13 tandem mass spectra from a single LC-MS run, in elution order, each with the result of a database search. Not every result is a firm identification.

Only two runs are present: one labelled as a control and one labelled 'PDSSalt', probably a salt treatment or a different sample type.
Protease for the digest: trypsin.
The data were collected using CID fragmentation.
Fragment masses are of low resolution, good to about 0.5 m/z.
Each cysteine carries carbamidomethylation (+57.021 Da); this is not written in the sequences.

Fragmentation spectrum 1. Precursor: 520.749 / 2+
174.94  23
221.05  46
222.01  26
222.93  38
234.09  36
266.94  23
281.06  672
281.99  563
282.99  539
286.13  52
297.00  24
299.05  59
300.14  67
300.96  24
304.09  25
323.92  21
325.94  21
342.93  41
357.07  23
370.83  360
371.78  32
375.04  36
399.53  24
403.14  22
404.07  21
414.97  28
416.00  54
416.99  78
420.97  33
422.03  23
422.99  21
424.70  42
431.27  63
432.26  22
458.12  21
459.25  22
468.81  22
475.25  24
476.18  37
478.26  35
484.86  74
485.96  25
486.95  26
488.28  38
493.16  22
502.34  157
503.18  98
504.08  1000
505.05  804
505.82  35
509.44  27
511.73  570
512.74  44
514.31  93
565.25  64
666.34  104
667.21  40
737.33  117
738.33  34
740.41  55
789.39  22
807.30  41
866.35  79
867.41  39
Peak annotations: 234.09 is y_2, 478.26 is y_4, 565.25 is y_5, 666.34 is y_6, 737.33 is y_7, 174.94 is b_2, 304.09 is b_3, 375.04 is b_4, 476.18 is b_5, 807.30 is b_8, 286.13 is b_3-18, 357.07 is b_4-18, 458.12 is b_5-18, 789.39 is b_8-18, 511.73 is prec-18^2, 667.21 is y_6+i, 738.33 is y_7+i
Possible peptides: {"SSEATSMISK": 0.99}
Mods: none
Monoisotopic mass: 1039.4856 Da
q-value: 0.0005

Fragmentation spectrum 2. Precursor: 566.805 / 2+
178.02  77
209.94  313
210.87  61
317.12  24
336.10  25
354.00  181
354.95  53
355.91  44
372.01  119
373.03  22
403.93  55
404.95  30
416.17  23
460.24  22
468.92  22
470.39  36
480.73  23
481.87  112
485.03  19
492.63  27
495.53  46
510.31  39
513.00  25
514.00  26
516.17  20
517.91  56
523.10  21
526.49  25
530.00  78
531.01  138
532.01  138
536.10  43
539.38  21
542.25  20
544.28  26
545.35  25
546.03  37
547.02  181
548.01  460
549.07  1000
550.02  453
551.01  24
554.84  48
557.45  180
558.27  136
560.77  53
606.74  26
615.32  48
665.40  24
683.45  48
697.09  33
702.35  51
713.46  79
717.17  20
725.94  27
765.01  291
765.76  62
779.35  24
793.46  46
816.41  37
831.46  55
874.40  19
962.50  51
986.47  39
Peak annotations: 317.12 is y_3, 615.32 is y_7, 702.35 is y_8, 831.46 is y_9, 962.50 is y_10, 481.87 is y_10^2, 531.01 is y_11^2, 717.17 is b_8, 816.41 is b_9, 986.47 is b_11
Possible peptides: {"AVMESGAAVAVK": 0.90}
Mods: none
Monoisotopic mass: 1131.5958 Da
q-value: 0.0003

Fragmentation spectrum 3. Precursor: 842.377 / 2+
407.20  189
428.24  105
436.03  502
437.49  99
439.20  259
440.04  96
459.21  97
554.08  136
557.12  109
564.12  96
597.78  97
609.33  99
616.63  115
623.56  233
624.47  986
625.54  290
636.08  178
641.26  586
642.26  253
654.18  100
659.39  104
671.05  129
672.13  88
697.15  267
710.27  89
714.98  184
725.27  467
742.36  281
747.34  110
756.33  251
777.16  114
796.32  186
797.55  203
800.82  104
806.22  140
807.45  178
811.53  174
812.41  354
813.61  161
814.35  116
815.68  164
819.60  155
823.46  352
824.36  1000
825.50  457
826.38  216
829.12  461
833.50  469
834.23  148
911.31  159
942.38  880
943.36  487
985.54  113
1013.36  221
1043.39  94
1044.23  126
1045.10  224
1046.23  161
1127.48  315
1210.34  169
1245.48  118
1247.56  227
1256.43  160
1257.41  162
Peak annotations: 439.20 is y_3, 641.26 is y_5, 756.33 is y_6, 942.38 is y_8, 1013.36 is y_9, 1127.48 is y_10, 1256.43 is y_11, 428.24 is b_4, 557.12 is b_5, 742.36 is b_7, 1043.39 is b_10, 1245.48 is b_12, 654.18 is b_6-17, 725.27 is b_7-17, 823.46 is b_8-18, 824.36 is b_8-17, 833.50 is prec-18^2, 440.04 is y_3+i, 642.26 is y_5+i, 825.50 is b_8-17+i, 943.36 is y_8+i
Possible peptides: {"GQELENAVSDSDYTR": 0.99}
Mods: none
Monoisotopic mass: 1682.7384 Da
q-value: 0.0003

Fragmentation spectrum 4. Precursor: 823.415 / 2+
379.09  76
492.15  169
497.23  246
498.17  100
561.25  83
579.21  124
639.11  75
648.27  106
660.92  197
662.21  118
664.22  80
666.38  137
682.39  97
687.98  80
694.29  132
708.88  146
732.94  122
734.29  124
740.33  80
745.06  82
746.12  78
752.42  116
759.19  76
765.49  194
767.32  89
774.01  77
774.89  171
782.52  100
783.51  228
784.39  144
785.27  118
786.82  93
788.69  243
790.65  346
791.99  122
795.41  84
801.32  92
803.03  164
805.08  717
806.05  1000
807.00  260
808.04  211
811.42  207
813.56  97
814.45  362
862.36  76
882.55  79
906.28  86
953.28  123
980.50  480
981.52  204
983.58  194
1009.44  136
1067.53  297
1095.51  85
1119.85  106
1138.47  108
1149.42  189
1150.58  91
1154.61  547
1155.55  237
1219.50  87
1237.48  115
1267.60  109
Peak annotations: 784.39 is y_6, 980.50 is y_8, 1067.53 is y_9, 1154.61 is y_10, 1267.60 is y_11, 379.09 is b_4, 492.15 is b_5, 579.21 is b_6, 666.38 is b_7, 862.36 is b_9, 1009.44 is b_10, 767.32 is y_6-17, 561.25 is b_6-18, 648.27 is b_7-18, 814.45 is prec-18^2, 981.52 is y_8+i, 1155.55 is y_10+i
Possible peptides: {"SGYAISSPVFAEYVR": 0.90}
Mods: none
Monoisotopic mass: 1644.8148 Da
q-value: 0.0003

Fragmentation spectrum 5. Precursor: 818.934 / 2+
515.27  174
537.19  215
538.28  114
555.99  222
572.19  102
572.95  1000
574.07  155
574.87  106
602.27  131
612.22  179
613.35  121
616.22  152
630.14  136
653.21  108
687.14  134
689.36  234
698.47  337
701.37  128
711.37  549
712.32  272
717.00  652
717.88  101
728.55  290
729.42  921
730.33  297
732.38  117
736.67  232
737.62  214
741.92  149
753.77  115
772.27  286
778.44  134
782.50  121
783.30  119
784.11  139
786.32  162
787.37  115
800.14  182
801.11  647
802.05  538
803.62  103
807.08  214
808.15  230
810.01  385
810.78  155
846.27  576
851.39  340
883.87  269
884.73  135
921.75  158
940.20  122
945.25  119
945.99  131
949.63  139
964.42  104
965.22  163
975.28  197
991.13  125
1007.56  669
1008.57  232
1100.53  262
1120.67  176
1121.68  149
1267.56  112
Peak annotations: 851.39 is y_7, 1007.56 is y_9, 1120.67 is y_10, 1267.56 is y_11, 698.47 is y_12^2, 630.14 is b_5, 687.14 is b_6, 786.32 is b_7, 949.63 is b_8, 612.22 is b_5-18, 602.27 is a_5, 810.01 is prec-18^2, 1008.57 is y_9+i, 1121.68 is y_10+i
Possible peptides: {"LQQM(ox)LGVYDEILAK": 0.50, "LQQM(ox)IGVYDEILAK": 0.50}

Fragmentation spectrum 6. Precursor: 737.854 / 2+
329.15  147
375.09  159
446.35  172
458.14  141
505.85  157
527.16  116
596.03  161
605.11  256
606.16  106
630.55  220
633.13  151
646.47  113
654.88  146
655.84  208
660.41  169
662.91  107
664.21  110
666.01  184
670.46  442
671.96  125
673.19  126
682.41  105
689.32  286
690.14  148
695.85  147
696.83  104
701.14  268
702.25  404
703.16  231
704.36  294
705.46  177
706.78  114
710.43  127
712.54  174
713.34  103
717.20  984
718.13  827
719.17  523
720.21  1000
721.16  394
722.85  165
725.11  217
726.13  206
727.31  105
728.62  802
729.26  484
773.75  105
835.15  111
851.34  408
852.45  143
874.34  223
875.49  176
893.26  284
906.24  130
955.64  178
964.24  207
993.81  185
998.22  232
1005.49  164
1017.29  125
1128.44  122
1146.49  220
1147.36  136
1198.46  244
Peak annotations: 329.15 is y_3, 458.14 is y_4, 704.36 is y_6, 851.34 is y_7, 964.24 is y_8, 1198.46 is y_10, 1017.29 is b_8, 1146.49 is b_9, 1128.44 is b_9-18, 728.62 is prec-18^2, 705.46 is y_6+i, 852.45 is y_7+i, 1147.36 is b_9+i
Possible peptides: {"LYSFIFDMEPGR": 0.98}
Mods: none
Monoisotopic mass: 1473.6962 Da
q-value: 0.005

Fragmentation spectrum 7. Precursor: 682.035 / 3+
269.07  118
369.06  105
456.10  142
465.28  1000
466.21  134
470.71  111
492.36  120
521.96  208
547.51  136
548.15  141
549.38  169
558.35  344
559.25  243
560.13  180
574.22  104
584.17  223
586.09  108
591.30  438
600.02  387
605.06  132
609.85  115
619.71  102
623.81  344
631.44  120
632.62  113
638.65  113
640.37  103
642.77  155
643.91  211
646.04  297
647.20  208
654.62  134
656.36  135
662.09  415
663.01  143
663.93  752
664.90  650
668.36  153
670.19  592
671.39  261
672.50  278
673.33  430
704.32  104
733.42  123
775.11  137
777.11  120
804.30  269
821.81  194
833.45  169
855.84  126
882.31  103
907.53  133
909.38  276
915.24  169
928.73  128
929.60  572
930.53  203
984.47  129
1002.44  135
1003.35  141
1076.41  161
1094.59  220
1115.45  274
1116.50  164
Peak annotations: 733.42 is y_7, 929.60 is y_9, 465.28 is y_9^2, 521.96 is y_10^2, 574.22 is b_5, 1002.44 is b_9, 1115.45 is b_10, 558.35 is b_10^2, 656.36 is b_12^2, 930.53 is y_9+i, 1116.50 is b_10+i
Possible peptides: {"EFPVTEDALLPVGTTISVR": 0.90}
Mods: none
Monoisotopic mass: 2043.0888 Da
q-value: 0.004

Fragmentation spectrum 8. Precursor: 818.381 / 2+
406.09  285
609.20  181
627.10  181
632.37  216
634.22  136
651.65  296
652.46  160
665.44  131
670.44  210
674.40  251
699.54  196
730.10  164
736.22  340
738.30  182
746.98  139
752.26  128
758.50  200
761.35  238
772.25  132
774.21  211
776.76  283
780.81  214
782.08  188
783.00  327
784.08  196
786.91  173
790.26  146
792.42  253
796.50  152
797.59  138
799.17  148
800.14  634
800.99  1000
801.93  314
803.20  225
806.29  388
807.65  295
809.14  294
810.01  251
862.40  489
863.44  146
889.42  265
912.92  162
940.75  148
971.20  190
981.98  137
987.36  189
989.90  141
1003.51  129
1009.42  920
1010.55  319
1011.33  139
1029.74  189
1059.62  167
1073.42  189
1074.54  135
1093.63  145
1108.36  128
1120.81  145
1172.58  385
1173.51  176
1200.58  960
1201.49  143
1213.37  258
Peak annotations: 406.09 is y_4, 632.37 is y_6, 761.35 is y_7, 862.40 is y_8, 1009.42 is y_9, 1172.58 is y_10, 627.10 is b_5, 774.21 is b_6, 609.20 is b_5-18, 987.36 is b_8-17, 863.44 is y_8+i, 1010.55 is y_9+i, 1173.51 is y_10+i
Possible peptides: {"FDNSYFTELLSGDK": 0.90}
Mods: none
Monoisotopic mass: 1634.7464 Da
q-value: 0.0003

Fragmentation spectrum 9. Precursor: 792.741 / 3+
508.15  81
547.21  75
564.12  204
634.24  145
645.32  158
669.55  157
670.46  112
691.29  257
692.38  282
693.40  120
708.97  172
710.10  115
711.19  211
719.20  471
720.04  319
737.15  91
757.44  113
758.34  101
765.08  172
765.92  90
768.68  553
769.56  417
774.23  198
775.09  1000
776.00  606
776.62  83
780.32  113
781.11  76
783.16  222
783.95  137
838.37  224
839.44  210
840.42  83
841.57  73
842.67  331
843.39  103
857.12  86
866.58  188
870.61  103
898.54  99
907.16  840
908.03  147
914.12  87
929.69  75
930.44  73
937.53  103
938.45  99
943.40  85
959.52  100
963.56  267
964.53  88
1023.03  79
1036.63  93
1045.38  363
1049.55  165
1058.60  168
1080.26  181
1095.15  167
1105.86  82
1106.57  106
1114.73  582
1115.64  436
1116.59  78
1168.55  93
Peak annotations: 645.32 is y_5, 943.40 is y_8, 1058.60 is y_9, 708.97 is y_13^2, 907.16 is y_17^2, 963.56 is y_18^2, 1045.38 is y_19^2, 866.58 is b_17^2, 959.52 is b_18^2, 1080.26 is b_20^2
Possible peptides: {"STVYLPADIDSGVDGQIWQLAK": 0.90}
Mods: none
Monoisotopic mass: 2375.2009 Da
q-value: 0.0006

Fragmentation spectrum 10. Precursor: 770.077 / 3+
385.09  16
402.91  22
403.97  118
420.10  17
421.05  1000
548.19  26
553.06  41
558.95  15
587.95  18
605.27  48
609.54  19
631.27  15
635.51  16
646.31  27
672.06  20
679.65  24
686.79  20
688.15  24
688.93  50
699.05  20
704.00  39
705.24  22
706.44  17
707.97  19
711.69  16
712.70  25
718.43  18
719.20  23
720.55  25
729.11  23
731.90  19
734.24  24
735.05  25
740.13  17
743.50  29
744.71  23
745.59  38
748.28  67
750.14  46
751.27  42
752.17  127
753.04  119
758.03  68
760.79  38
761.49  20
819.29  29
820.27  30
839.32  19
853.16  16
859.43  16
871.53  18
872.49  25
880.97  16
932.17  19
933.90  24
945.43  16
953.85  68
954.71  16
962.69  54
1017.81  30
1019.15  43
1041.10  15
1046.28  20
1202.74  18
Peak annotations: 548.19 is y_5, 605.27 is y_6, 819.29 is y_8, 933.90 is y_19^2, 962.69 is y_20^2, 1019.15 is y_21^2, 688.93 is b_15^2
Possible peptides: {"SALIGGSSLAFTSAILDVGGNTTR": 0.90}
Mods: none
Monoisotopic mass: 2307.2070 Da
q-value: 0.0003

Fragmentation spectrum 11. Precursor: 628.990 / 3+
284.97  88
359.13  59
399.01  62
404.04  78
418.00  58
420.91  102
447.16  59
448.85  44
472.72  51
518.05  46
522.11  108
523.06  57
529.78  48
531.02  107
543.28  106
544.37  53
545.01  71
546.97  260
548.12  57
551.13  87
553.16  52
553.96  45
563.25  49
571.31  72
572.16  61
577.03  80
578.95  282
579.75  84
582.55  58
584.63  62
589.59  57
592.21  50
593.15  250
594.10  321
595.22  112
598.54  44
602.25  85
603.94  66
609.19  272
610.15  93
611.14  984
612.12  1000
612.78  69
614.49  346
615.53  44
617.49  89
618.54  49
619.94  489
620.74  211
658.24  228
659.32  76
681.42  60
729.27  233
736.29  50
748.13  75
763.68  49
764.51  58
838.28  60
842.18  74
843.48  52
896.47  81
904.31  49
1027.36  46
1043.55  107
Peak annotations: 359.13 is y_3, 543.28 is y_5, 658.24 is y_6, 729.27 is y_7, 531.02 is y_10^2, 896.47 is b_9, 448.85 is b_9^2, 1043.55 is b_10, 578.95 is b_11^2, 614.49 is b_12^2, 659.32 is y_6+i
Possible peptides: {"DPILGVTEAFLADPSPDK": 0.90}
Mods: none
Monoisotopic mass: 1883.9517 Da
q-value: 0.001

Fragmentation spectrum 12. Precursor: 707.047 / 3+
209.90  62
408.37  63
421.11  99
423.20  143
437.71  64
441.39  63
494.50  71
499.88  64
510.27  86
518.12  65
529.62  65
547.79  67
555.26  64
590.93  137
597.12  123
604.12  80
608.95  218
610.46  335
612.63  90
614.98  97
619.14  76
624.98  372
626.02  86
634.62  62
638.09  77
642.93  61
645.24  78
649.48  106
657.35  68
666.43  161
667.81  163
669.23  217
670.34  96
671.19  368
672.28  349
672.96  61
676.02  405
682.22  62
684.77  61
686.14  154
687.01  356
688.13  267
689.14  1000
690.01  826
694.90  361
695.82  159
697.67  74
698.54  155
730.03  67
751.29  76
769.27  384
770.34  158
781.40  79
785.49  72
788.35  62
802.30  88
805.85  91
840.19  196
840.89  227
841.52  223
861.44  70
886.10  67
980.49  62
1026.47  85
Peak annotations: 423.20 is y_3, 510.27 is y_4, 597.12 is y_5, 769.27 is y_7, 1026.47 is y_10, 781.40 is b_8, 980.49 is b_10, 590.93 is b_12^2, 676.02 is b_14^2, 805.85 is b_17^2, 751.29 is y_7-18, 610.46 is b_13-18^2, 840.19 is b_18-18^2, 770.34 is y_7+i
Possible peptides: {"APLVVSTLQAISGLGDSSFEK": 0.90}
Mods: none
Monoisotopic mass: 2118.1208 Da
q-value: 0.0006

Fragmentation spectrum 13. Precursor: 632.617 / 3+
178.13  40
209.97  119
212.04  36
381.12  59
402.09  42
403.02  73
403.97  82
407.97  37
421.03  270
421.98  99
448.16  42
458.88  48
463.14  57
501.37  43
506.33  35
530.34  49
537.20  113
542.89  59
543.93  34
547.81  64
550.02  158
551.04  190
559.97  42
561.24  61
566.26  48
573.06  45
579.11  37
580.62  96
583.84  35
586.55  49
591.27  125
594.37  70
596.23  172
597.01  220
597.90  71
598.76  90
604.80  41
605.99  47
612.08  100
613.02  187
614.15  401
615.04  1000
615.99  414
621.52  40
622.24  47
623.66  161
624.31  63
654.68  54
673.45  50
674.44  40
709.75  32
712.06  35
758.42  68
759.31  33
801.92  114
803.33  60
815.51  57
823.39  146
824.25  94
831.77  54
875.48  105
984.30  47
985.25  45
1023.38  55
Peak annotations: 381.12 is y_3, 673.45 is y_5, 537.20 is y_9^2, 1023.38 is b_9, 547.81 is b_10^2, 612.08 is b_11^2, 758.42 is b_13^2, 875.48 is b_15^2, 823.39 is b_7 or y_14^2
Possible peptides: {"SYVDQMVAEAEEYFSK": 0.90}
Mods: none
Monoisotopic mass: 1894.8295 Da
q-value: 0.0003